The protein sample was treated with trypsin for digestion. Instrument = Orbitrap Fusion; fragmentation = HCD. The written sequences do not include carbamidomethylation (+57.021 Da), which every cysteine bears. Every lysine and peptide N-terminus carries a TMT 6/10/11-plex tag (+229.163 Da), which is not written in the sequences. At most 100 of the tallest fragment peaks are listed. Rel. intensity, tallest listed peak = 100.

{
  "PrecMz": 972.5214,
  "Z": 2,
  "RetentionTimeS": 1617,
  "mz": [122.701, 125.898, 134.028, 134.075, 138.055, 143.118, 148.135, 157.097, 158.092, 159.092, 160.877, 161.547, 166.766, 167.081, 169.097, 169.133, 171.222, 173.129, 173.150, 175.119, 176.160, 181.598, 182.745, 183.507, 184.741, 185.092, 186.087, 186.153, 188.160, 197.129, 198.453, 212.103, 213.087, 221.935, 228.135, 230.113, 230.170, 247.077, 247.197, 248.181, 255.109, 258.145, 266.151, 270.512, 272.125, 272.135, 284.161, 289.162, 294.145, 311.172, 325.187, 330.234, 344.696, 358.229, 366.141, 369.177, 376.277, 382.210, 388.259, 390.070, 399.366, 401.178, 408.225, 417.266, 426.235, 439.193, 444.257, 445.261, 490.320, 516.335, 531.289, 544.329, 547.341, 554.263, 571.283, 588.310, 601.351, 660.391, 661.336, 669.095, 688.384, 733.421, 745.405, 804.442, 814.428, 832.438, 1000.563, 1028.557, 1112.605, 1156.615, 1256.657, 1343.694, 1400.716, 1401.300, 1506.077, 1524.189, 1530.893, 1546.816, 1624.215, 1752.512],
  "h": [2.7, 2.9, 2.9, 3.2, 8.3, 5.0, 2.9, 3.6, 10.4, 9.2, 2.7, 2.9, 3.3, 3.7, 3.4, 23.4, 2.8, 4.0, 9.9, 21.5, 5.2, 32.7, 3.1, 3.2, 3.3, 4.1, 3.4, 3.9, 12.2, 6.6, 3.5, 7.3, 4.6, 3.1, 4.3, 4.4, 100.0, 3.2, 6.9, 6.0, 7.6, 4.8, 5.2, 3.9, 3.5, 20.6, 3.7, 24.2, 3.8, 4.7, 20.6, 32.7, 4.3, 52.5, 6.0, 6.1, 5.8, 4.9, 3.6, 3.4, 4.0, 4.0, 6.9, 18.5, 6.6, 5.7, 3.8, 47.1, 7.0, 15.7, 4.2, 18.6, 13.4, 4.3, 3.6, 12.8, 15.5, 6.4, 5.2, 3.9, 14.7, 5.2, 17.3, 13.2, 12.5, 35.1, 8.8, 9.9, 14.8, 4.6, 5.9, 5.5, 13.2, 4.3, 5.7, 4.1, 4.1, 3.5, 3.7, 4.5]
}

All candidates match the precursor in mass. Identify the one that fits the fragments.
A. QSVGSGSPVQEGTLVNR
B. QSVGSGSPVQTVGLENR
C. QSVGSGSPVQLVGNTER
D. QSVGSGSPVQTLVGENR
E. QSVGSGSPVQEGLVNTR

Result: B, QSVGSGSPVQTVGLENR. Tally of matched b and y ions: 15 for A, 17 for B, 14 for C, 15 for D and 14 for E.

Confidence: confident
Ion assignments: [(157.097, "int VG"), (158.092, "y1-17"), (167.081, "int SP-18"), (169.133, "int PV-28"), (175.119, "y1"), (185.092, "int SP"), (197.129, "int PV"), (212.103, "int QT-18"), (228.135, "int VQ"), (230.113, "int QT"), (230.170, "cleaved tag"), (258.145, "int TVG"), (266.151, "int SPV-18"), (272.135, "y2-17"), (284.161, "int SPV"), (289.162, "y2"), (325.187, "int PVQ"), (330.234, "a1"), (358.229, "b1"), (401.178, "y3-17"), (417.266, "a2"), (426.235, "int PVQT"), (445.261, "b2"), (516.335, "a3"), (531.289, "y4"), (544.329, "b3"), (571.283, "y5-17"), (588.310, "y5"), (601.351, "b4"), (660.391, "a5"), (688.384, "b5"), (745.405, "b6"), (804.442, "a7"), (814.428, "b7-18"), (832.438, "b7"), (1000.563, "a9"), (1028.557, "b9"), (1112.605, "y10"), (1156.615, "b10"), (1256.657, "y12"), (1343.694, "y13"), (1400.716, "y14")]